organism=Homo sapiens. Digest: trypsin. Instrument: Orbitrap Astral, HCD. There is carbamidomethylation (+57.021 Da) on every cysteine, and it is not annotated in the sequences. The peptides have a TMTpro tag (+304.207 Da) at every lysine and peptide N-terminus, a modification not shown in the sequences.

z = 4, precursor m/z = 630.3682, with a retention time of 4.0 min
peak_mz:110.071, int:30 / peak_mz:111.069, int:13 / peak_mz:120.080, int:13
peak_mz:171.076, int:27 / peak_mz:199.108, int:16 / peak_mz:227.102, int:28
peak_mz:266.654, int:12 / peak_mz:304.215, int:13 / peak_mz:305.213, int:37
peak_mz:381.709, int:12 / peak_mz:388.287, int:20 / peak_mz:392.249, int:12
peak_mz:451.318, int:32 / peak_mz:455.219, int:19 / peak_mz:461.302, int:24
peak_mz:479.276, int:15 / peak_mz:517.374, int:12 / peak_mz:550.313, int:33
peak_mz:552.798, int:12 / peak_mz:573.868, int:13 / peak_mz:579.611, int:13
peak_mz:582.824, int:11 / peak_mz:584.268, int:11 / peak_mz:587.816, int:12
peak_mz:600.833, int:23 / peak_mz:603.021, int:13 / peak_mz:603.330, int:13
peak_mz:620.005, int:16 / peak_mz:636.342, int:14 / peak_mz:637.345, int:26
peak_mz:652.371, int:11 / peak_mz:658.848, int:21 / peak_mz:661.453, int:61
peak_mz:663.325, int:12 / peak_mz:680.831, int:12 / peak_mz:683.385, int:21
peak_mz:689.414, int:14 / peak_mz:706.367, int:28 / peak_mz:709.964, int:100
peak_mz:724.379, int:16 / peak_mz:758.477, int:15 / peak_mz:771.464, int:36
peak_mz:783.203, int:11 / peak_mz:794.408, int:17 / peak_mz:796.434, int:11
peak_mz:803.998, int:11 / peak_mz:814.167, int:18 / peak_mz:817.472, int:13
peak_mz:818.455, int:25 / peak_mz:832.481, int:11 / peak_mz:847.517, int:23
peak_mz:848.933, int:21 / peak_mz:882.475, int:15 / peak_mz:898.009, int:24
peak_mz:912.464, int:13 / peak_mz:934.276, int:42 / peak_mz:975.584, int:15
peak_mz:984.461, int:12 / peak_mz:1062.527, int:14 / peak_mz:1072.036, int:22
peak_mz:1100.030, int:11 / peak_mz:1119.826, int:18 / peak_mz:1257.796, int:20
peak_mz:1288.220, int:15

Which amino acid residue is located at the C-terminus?
K, that is, lysine.

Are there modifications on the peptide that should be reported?
No modification to report.

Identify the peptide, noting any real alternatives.
1) SSASSTSSTPEVKPLK	99%

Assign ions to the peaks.
451.318 [y1] | 661.453 [y3] | 709.964 [y7²⁺] | 803.998 [y9²⁺] | 847.517 [y10²⁺] | 392.249 [b1] | 479.276 [b2] | 550.313 [b3] | 637.345 [b4] | 724.379 [b5] | 706.367 [b5-H2O] | 305.213 [tag ion]

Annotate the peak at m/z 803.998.
m/z 803.998 = y9²⁺; the last 9 residues (STPEVKPLK), charge 2+.

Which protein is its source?
Arf-GAP domain and FG repeat-containing protein 1 (AGFG1, P52594), residues 146 to 161.

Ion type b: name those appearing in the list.
b1, b2, b3, b4 and b5.

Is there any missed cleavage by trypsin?
None were missed.